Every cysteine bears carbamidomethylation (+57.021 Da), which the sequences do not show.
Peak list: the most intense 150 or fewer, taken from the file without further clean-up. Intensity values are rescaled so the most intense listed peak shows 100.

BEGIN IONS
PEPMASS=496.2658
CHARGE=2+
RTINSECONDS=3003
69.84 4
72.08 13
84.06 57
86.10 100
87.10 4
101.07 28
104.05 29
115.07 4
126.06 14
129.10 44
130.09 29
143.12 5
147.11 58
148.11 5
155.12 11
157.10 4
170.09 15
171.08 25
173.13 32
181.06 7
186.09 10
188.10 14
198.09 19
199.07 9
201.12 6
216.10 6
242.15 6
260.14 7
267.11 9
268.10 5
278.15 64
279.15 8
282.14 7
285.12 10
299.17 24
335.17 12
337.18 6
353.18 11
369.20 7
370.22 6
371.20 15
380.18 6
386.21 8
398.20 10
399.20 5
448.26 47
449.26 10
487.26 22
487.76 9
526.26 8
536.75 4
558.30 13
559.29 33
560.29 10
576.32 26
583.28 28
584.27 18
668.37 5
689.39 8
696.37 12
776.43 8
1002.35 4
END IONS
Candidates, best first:
  QSSIQGIMK, 0.99
Molecular formula: C41H74N12O14S; Explained intensity: 72%; Cleavages seen: 6 of 8; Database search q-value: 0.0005; Precursor neutral mass: 990.517 Da
Ion assignments: L/I immonium at 86.10, y2 at 278.15, y1 at 147.11, y4 at 448.26, y1-H2O at 129.10, y5-NH3 at 559.29, int(SI-CO) at 173.13, y1-NH3 at 130.09, M immonium at 104.05, b6-H2O at 583.28, a1 at 101.07, y5 at 576.32, int(IQG) at 299.17, parent-H2O++ at 487.26, b2-H2O at 198.09, b6-NH3 at 584.27, a2 at 188.10, b7-H2O at 696.37, int(QG) at 186.09, b3-H2O at 285.12, b4-H2O at 398.20, y4 isotope at 449.26, b2-NH3 at 199.07, int(SIQG) at 386.21, y2 isotope at 279.15, y7 at 776.43, y6 at 689.39, b5-H2O at 526.26, y2-H2O at 260.14, b2 at 216.10, int(IQ) at 242.15, int(SI) at 201.12, y1 isotope at 148.11, L/I immonium isotope at 87.10

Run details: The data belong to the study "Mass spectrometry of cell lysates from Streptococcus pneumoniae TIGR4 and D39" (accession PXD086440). Species listed for the study: Streptococcus pneumoniae TIGR4 and Streptococcus pneumoniae D39. Recorded for this sample: strain: D39; genotype: wild type; material: cell lysate; extract: size-exclusion fractions 4-5, >10 kDa, SDS-PAGE band. Digestion enzyme: trypsin. Mass spectrometer used: Q Exactive HF.